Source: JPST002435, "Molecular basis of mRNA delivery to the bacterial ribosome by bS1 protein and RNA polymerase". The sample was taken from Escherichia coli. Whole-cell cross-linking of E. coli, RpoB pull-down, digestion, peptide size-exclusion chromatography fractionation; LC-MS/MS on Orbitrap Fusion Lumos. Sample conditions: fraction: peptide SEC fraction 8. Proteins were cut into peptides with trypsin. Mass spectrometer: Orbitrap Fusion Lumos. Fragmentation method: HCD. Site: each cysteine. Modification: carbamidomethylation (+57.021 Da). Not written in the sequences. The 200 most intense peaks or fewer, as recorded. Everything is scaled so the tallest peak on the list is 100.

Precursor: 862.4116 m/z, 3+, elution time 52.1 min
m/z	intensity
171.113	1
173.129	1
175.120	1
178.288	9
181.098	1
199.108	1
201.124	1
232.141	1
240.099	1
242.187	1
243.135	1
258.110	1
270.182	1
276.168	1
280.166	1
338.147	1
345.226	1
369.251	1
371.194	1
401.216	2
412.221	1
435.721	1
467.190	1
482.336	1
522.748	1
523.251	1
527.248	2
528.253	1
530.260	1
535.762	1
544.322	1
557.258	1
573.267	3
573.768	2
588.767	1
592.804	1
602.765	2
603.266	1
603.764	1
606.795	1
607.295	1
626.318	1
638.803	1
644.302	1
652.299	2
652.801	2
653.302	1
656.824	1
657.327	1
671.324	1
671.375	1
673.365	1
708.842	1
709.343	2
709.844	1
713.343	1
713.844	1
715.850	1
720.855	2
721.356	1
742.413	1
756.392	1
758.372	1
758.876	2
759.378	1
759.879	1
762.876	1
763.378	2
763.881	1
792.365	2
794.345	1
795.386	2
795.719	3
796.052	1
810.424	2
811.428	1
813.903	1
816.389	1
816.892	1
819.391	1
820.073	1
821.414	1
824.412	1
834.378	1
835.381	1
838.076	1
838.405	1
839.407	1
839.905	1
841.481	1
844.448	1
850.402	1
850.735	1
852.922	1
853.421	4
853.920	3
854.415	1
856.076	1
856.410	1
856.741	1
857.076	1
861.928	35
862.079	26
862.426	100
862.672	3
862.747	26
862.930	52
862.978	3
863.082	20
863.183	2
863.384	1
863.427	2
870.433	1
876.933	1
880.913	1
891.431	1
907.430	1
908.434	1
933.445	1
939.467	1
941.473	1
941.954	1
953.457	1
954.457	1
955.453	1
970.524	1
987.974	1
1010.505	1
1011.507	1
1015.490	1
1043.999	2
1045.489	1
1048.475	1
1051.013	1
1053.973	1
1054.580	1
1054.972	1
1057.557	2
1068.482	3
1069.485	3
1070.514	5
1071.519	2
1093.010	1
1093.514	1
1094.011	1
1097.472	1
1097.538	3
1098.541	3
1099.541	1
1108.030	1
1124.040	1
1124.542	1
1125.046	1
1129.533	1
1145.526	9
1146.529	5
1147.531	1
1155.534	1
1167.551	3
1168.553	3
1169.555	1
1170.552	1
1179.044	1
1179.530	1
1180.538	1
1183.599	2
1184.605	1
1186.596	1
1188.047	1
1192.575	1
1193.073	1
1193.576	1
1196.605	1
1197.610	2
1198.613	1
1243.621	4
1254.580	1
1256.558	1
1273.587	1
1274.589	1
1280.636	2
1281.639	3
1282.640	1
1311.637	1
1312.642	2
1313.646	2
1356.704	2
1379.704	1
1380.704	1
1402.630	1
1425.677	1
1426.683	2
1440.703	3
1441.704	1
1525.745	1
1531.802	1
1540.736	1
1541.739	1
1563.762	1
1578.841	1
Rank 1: ERLEEVNAELEQPDVW[+3.9949]NEPER, probability 90%
Precursor error: +3.4 ppm; Matched intensity: 14%; Backbone bonds with an ion: 14 of 20; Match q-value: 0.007; Protein: Peptide chain release factor 2 (prfB, P66024); Position in protein: 32-52; Species: Escherichia coli; Precursor neutral mass: 2584.213 Da
Explained peaks: 175.120 [y(1)] | 371.194 [int LEQ] | 401.216 [y(3)] | 435.721 [b(7)++] | 527.248 [b(9)-NH3++] | 530.260 [y(4)] | 535.762 [b(9)++] | 573.267 [y(9)++] | 573.768 [y(9)++ isotope] | 644.302 [y(5)] | 656.824 [b(11)++] | 657.327 [b(11)++ isotope] | 720.855 [b(12)++] | 721.356 [b(12)++ isotope] | 756.392 [b(6)] | 834.378 [y(6)] | 835.381 [y(6) isotope] | 856.410 [precursor-H2O+++] | 856.741 [precursor-H2O+++ isotope] | 857.076 [precursor-H2O+++ 2nd isotope] | 870.433 [b(7)] | 933.445 [y(7)] | 941.473 [b(8)] | 1048.475 [y(8)] | 1070.514 [b(9)] | 1071.519 [b(9) isotope] | 1093.010 [b(18)++] | 1093.514 [b(18)++ isotope] | 1094.011 [b(18)++ 2nd isotope] | 1145.526 [y(9)] | 1146.529 [y(9) isotope] | 1147.531 [y(9) 2nd isotope] | 1183.599 [b(10)] | 1184.605 [b(10) isotope] | 1256.558 [y(10)-NH3] | 1273.587 [y(10)] | 1274.589 [y(10) isotope] | 1312.642 [b(11)] | 1313.646 [b(11) isotope] | 1402.630 [y(11)] | 1440.703 [b(12)] | 1441.704 [b(12) isotope]